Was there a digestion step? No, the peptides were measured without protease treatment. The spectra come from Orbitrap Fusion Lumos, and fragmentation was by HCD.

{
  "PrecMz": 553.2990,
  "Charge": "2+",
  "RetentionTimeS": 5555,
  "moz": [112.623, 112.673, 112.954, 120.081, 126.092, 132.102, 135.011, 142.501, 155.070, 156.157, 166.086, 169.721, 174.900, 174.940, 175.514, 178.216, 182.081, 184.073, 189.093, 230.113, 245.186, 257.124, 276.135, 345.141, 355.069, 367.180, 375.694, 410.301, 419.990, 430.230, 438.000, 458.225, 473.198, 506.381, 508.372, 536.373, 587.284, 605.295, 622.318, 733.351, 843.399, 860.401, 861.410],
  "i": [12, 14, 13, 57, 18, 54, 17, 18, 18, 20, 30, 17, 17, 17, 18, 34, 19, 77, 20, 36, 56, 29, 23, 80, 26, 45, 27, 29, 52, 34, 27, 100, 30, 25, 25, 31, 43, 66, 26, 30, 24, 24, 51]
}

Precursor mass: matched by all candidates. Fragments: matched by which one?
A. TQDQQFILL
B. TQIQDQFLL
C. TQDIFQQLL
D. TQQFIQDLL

Option C.

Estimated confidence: firm, 99%
Interpreted peaks:
| m/z | ion |
|---|---|
| 132.102 | y1 |
| 245.186 | y2 |
| 230.113 | b2 |
| 345.141 | b3 |
| 458.225 | b4 |
| 605.295 | b5 |
| 733.351 | b6 |
| 861.410 | b7 |
| 587.284 | b5-H2O |
| 843.399 | b7-H2O |
| 430.230 | a4 |
| 257.124 | internal QQ |
| 276.135 | internal FQ |
| 120.081 | imm. F |